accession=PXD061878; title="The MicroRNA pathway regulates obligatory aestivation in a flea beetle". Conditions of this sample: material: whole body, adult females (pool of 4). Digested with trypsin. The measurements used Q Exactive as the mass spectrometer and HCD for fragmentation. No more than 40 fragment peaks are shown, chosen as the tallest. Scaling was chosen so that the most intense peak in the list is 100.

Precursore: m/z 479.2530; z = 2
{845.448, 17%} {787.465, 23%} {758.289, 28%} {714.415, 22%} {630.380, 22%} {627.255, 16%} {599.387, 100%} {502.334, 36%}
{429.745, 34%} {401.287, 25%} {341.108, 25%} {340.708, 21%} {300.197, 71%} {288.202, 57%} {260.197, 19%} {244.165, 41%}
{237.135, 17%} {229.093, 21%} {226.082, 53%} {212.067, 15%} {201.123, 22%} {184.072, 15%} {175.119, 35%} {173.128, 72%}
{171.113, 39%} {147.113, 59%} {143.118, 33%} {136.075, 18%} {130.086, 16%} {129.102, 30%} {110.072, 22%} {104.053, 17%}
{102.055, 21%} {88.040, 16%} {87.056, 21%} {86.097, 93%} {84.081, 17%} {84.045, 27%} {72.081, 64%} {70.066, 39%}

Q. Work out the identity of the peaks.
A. y1 +R = 175.119, y2 +L = 288.202, y3 +I = 401.287, y4 +T = 502.334, y5 +P = 599.387, y5(2+) = 300.197, y6 +D = 714.415, b2-H2O = 226.082, b3-H2O = 341.108, a1 = 102.055, imm(P) = 70.066, imm(E-H2O) = 84.045, imm(L/I) = 86.097, imm(N) = 87.056, imm(D) = 88.040

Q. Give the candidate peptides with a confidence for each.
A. ENDPTILR
Confidence: 0.99

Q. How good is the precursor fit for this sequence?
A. Theoretical m/z = 479.2536, thus error = -1.3 ppm.